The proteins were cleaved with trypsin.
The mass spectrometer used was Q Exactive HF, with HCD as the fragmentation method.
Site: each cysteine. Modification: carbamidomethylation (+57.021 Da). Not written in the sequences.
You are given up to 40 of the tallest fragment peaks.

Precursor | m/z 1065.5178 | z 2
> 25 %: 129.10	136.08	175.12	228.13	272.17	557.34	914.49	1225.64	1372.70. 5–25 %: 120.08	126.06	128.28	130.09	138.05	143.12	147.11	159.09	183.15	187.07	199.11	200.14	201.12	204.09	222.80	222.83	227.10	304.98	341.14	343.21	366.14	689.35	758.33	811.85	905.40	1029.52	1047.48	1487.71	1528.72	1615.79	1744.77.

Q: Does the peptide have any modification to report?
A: None.

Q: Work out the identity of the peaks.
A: [(175.12, "y1"), (272.17, "y2"), (343.21, "y3"), (557.34, "y5"), (914.49, "y8"), (1029.52, "y9"), (1225.64, "y11"), (1372.70, "y12"), (1615.79, "y14"), (200.14, "b2"), (758.33, "b7"), (905.40, "b8"), (187.07, "GE internal"), (120.08, "Imm-F")]

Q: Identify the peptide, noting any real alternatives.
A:
  AKGEEQDFPVDLEDTIAPR [0.98]

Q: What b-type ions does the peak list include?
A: b2, b7 and b8.